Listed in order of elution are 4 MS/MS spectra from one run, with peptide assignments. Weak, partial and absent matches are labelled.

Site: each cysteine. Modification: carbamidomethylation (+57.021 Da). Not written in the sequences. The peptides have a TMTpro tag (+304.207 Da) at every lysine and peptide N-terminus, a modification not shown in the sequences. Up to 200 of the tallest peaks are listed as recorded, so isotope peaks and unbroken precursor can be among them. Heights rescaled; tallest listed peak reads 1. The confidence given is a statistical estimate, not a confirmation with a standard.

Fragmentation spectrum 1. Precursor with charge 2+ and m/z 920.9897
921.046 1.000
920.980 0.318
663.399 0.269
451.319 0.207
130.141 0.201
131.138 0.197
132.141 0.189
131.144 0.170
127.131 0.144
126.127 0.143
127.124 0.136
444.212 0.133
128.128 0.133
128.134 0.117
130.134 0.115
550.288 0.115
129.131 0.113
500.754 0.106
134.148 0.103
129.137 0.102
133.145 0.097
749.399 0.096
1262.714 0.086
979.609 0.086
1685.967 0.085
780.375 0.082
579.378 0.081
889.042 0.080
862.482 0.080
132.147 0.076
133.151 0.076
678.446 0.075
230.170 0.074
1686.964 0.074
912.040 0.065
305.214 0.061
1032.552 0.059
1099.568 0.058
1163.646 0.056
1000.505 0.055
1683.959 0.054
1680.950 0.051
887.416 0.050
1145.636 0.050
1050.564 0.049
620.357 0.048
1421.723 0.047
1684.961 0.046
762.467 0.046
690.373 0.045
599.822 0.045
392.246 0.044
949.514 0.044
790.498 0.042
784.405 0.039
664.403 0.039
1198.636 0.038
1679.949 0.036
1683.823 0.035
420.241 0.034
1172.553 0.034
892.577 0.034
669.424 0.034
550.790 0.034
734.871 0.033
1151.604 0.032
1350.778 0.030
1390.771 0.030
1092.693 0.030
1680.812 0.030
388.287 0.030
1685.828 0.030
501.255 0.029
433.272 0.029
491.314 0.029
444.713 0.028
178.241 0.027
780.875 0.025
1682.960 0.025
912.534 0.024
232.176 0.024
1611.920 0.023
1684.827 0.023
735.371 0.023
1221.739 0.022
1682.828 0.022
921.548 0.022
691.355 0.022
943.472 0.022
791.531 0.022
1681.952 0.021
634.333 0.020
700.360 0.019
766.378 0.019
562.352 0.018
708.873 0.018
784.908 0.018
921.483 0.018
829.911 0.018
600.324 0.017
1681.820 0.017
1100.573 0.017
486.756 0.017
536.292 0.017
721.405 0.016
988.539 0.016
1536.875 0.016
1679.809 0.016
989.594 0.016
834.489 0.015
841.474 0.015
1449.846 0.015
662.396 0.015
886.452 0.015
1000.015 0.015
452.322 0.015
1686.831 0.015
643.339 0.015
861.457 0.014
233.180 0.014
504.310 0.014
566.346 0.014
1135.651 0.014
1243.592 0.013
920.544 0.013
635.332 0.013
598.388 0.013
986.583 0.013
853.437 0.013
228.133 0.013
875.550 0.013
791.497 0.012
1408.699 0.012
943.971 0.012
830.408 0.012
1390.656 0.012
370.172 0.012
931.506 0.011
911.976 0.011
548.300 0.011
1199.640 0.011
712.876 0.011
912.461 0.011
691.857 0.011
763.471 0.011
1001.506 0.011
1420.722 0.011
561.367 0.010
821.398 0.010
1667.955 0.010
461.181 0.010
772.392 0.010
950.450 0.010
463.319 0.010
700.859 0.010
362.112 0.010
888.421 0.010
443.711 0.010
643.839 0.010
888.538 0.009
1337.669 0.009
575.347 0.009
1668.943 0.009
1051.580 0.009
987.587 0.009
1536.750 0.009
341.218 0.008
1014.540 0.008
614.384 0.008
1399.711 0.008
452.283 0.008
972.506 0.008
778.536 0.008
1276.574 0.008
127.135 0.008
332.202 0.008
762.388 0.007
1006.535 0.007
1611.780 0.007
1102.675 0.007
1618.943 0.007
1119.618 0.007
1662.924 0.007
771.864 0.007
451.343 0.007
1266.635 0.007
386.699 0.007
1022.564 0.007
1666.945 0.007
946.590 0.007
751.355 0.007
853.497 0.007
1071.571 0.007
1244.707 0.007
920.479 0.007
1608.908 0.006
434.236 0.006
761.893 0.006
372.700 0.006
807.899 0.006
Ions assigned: 126.13 tag reporter; 127.12 tag reporter; 127.13 tag reporter; 127.14 tag reporter; 128.13 tag reporter; 128.13 tag reporter; 129.13 tag reporter; 129.14 tag reporter; 130.13 tag reporter; 130.14 tag reporter; 131.14 tag reporter; 131.14 tag reporter; 132.14 tag reporter; 132.15 tag reporter; 133.15 tag reporter; 133.15 tag reporter; 134.15 tag reporter; 305.21 whole tag; 433.27 b1; 451.32 y1; 452.32 y1 iso1; 504.31 b2; 575.35 b3; 598.39 y2; 669.42 y3; 690.37 b4; 841.47 y5; 853.44 b5; 911.98 precursor-H2O^2+; 972.51 a6; 988.54 y6; 1000.51 b6; 1001.51 b6 iso1; 1151.60 y7; 1172.55 b8; 1243.59 b9; 1266.64 y8; 1337.67 y9; 1390.66 b10; 1408.70 y10
Peptide: QAADYFGDAFK
Estimated confidence: 90%
Error: -0.2 ppm
From protein: Programmed cell death 6-interacting protein (PDCD6IP, Q8WUM4)
Organism: Homo sapiens

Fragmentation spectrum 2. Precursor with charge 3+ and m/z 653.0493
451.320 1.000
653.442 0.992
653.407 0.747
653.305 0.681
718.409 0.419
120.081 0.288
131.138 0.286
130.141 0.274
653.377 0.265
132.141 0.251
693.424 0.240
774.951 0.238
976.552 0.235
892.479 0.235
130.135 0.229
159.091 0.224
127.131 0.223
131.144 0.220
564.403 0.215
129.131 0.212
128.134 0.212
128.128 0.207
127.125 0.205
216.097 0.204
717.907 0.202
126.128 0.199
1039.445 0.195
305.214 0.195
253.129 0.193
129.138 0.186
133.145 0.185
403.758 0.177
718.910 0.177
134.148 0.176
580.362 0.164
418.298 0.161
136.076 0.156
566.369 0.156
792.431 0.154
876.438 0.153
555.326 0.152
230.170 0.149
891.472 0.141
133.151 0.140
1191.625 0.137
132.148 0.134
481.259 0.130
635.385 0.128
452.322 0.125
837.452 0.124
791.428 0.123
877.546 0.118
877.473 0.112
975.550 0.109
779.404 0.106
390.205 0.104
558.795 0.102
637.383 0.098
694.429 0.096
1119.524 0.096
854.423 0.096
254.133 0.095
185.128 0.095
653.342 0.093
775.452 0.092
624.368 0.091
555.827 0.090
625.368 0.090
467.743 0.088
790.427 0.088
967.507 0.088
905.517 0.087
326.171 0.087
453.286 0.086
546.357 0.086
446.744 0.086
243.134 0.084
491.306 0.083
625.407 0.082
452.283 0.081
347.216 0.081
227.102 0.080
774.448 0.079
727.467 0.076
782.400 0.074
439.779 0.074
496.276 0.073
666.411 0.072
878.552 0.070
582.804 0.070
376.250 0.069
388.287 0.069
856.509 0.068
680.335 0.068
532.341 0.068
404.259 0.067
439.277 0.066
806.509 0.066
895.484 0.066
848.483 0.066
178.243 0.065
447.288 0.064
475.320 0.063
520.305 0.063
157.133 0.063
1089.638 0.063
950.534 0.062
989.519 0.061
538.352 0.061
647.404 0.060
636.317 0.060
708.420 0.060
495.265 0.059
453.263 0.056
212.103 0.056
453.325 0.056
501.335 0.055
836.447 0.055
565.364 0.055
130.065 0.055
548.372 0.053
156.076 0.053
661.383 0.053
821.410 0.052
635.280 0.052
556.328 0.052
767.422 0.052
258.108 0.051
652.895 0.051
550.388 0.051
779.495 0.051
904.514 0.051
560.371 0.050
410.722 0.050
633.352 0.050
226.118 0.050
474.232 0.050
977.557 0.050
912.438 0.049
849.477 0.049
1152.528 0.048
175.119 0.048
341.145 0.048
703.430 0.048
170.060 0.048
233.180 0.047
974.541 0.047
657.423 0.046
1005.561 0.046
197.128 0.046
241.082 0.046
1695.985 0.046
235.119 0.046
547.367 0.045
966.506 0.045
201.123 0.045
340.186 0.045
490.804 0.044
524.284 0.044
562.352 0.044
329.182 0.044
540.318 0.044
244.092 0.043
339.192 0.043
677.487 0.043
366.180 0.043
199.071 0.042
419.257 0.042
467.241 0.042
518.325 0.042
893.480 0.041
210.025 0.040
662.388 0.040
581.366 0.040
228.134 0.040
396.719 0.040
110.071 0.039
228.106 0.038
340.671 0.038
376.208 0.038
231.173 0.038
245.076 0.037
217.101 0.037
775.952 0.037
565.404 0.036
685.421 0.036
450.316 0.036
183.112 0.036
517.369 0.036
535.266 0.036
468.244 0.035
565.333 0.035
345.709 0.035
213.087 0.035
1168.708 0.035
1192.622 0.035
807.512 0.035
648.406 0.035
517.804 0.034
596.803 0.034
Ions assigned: 120.08 F immonium; 126.13 tag reporter; 127.13 tag reporter; 127.13 tag reporter; 128.13 tag reporter; 128.13 tag reporter; 129.13 tag reporter; 129.14 tag reporter; 130.14 tag reporter; 130.14 tag reporter; 131.14 tag reporter; 131.14 tag reporter; 132.14 tag reporter; 132.15 tag reporter; 133.15 tag reporter; 133.15 tag reporter; 134.15 tag reporter; 305.21 whole tag; 345.71 y3-H2O^2+; 376.25 b1; 410.72 y4-NH3^2+; 447.29 b2; 451.32 y1; 452.32 y1 iso1; 453.33 y1 iso2; 546.36 b3; 562.35 y2-H2O; 580.36 y2; 581.37 y2 iso1; 693.42 b4; 694.43 b4 iso1; 708.42 y3; 806.51 b5; 807.51 b5 iso1; 877.55 b6; 878.55 b6 iso1; 966.51 y5; 967.51 y5 iso1
Peptide: AAVFLALEEQEK selected as M+1
Estimated confidence: 99%
From protein: Centrosomal protein 43 (CEP43, O95684)
Organism: Homo sapiens

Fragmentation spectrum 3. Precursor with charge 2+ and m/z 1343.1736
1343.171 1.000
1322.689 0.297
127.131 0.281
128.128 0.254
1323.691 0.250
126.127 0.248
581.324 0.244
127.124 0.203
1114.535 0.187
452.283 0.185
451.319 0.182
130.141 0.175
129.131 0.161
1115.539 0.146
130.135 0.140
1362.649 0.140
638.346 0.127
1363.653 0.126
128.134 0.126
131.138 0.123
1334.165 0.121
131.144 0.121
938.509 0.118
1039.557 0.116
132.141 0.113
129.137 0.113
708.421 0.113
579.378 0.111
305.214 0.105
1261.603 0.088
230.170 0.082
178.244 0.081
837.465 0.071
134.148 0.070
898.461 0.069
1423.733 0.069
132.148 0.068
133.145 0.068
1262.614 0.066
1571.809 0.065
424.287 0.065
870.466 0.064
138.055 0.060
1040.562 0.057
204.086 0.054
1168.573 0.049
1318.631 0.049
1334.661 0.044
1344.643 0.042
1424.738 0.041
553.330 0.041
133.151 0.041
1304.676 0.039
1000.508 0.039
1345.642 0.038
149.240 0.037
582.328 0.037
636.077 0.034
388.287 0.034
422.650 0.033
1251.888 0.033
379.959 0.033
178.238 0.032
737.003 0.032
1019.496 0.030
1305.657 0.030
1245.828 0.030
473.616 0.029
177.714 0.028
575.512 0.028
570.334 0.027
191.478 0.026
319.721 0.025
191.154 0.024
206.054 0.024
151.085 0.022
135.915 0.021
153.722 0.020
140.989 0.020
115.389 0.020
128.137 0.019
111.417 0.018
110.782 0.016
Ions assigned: 126.13 tag reporter; 127.12 tag reporter; 127.13 tag reporter; 128.13 tag reporter; 128.13 tag reporter; 128.14 tag reporter; 129.13 tag reporter; 129.14 tag reporter; 130.14 tag reporter; 130.14 tag reporter; 131.14 tag reporter; 131.14 tag reporter; 132.14 tag reporter; 132.15 tag reporter; 133.15 tag reporter; 133.15 tag reporter; 134.15 tag reporter; 305.21 whole tag; 424.29 a1; 451.32 y1; 452.28 b1; 553.33 a2; 579.38 y2; 581.32 b2; 582.33 b2 iso1; 638.35 b3; 708.42 y3; 837.47 y4; 870.47 a5; 898.46 b5; 938.51 y5; 1039.56 y6; 1040.56 y6 iso1; 1114.54 b7; 1115.54 b7 iso1; 1261.60 b8; 1262.61 b8 iso1; 1304.68 y8-H2O; 1305.66 y8-NH3; 1322.69 y8; 1323.69 y8 iso1; 1334.17 precursor-NH3^2+; 1334.66 a9; 1362.65 b9; 1363.65 b9 iso1; 1423.73 y9; 1424.74 y9 iso1
Peptide: FEGPYTDFTPWTTEEQK selected as M+1
Estimated confidence: 99%
From protein: DnaJ homolog subfamily C member 2 (DNAJC2, Q99543)
Organism: Homo sapiens

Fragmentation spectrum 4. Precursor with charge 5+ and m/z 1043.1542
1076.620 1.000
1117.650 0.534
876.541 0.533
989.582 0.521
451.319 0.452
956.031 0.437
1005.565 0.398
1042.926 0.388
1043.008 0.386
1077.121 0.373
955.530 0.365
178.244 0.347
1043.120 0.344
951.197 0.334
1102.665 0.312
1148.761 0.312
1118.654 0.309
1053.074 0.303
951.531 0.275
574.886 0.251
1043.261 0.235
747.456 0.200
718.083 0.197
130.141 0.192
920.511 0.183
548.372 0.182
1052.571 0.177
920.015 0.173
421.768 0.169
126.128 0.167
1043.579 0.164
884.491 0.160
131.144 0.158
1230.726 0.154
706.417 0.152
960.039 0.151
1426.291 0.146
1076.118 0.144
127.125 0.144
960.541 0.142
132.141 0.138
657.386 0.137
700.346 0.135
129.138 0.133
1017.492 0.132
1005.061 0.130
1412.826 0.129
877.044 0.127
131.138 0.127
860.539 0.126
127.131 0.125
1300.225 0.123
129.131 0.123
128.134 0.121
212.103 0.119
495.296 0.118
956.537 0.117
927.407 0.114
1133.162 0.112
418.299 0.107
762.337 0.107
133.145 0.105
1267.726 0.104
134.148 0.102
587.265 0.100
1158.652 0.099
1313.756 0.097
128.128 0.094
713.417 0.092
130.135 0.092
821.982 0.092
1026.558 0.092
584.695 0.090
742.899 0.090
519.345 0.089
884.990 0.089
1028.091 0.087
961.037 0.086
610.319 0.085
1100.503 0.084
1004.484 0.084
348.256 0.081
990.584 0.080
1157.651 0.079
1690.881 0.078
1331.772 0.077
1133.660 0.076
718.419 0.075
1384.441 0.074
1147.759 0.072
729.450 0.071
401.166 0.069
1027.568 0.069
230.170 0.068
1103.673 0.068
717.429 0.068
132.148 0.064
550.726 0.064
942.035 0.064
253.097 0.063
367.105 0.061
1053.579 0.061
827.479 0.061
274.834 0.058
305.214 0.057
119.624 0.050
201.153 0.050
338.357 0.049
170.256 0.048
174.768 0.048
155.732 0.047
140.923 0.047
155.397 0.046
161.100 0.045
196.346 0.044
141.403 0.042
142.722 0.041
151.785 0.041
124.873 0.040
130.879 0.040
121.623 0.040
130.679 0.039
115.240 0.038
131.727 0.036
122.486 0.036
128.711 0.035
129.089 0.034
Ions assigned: 126.13 tag reporter; 127.13 tag reporter; 127.13 tag reporter; 128.13 tag reporter; 128.13 tag reporter; 129.13 tag reporter; 129.14 tag reporter; 130.14 tag reporter; 130.14 tag reporter; 131.14 tag reporter; 131.14 tag reporter; 132.14 tag reporter; 132.15 tag reporter; 133.15 tag reporter; 134.15 tag reporter; 305.21 whole tag; 401.17 internal-PTSD; 418.30 b1; 451.32 y1; 548.37 y2; 574.89 y5^2+; 584.70 y11^3+; 587.27 internal-PGVWM(ox); 700.35 internal-PGVWM(ox)I; 718.08 y15^3+; 718.42 y15^3+ iso1; 729.45 b4-H2O; 747.46 b4; 860.54 b5; 876.54 y11^2+; 877.04 y11^2+ iso1; 951.20 y21^3+; 951.53 y21^3+ iso1; 989.58 b6; 990.58 b6 iso1; 1028.09 y14^2+; 1076.62 y15^2+; 1077.12 y15^2+ iso1; 1102.67 b7; 1103.67 b7 iso1; 1133.16 y16^2+; 1133.66 y16^2+ iso1; 1148.76 y5; 1230.73 b8; 1313.76 b9-H2O; 1331.77 b9; 1412.83 b10-H2O; 1426.29 y21^2+
Peptide: LDLTLEIQTVGEQEN(deam)GDEAPGVWM(ox)IPTSDPAANLHPAKPK
Estimated confidence: 55%
Close rivals: LDLTLEIQTVGEQENGDEAPGVWM(ox)IPTSDPAANLHPAKPK selected as M+1 - 20%; LDLTLEIQTVGEQENGDEAPGVW(ox)MIPTSDPAANLHPAKPK selected as M+1 - 5%

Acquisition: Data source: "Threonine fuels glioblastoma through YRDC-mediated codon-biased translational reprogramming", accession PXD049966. The sample was taken from Homo sapiens. The sample: strain: GSC456; material: glioblastoma stem cells; health: glioblastoma; fraction: 04. Proteolytic enzyme: trypsin. Run on Orbitrap Fusion Lumos, fragmented with HCD.